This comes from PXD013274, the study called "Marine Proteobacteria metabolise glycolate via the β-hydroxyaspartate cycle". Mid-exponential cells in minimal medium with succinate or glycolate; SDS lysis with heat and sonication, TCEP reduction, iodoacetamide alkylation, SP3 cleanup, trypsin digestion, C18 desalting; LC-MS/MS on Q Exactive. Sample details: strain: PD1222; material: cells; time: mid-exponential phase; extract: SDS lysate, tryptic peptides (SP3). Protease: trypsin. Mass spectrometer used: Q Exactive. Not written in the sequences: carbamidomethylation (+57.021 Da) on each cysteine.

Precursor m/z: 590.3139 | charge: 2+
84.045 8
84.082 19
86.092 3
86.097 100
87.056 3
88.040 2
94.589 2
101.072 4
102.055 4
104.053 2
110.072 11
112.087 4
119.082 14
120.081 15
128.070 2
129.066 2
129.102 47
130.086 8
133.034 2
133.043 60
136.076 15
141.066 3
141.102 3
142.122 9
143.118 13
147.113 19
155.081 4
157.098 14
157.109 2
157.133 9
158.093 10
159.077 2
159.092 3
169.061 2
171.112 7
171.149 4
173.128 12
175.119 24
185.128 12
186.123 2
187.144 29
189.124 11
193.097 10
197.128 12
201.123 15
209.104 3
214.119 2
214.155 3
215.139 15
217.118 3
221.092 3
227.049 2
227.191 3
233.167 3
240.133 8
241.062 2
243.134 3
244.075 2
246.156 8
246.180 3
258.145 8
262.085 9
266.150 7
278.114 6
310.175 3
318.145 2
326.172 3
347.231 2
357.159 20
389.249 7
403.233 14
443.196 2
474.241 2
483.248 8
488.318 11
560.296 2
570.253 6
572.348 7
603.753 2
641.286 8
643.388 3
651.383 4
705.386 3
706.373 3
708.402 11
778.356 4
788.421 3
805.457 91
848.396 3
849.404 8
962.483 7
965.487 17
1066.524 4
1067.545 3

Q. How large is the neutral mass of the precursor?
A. The calculation (m/z − 1.00728) × 2 returns 1178.613 Da.

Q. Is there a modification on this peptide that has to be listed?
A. No, nothing to report.

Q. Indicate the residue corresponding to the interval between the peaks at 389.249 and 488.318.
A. Between the peaks lies a gap of 99.069, matching valine (V), for which the residue mass is 99.068.

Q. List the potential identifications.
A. ITCPGYVTLR
Certainty: almost certain

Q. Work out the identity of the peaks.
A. 175.119 -> y1, 389.249 -> y3, 488.318 -> y4, 651.383 -> y5, 708.402 -> y6, 805.457 -> y7, 403.233 -> y7++, 965.487 -> y8, 483.248 -> y8++, 1066.524 -> y9, 215.139 -> b2, 157.109 -> y1-H2O, 158.093 -> y1-NH3, 788.421 -> y7-NH3, 474.241 -> y8-H2O++, 197.128 -> b2-H2O, 357.159 -> b3-H2O, 187.144 -> a2, 155.081 -> int. PG, 173.128 -> int. VT-CO, 193.097 -> int. GY-CO, 201.123 -> int. VT, 221.092 -> int. GY, 244.075 -> int. TC-H2O, 262.085 -> int. TC, 318.145 -> int. PGY, 86.097 -> L/I immonium, 112.087 -> R-NH3 immonium, 133.043 -> C(cam) immonium, 136.076 -> Y immonium

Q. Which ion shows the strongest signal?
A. The peak at m/z 86.097 belongs to L/I immonium, i.e. the immonium ion of leucine or isoleucine.

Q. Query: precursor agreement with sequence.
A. Calculated m/z 590.3132 implies an error of +1.2 ppm.

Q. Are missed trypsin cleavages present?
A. Zero missed sites.

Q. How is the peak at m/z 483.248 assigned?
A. Ion: y8++. m/z: 483.248. Corresponds to the last 8 residues (CPGYVTLR), charge 2+.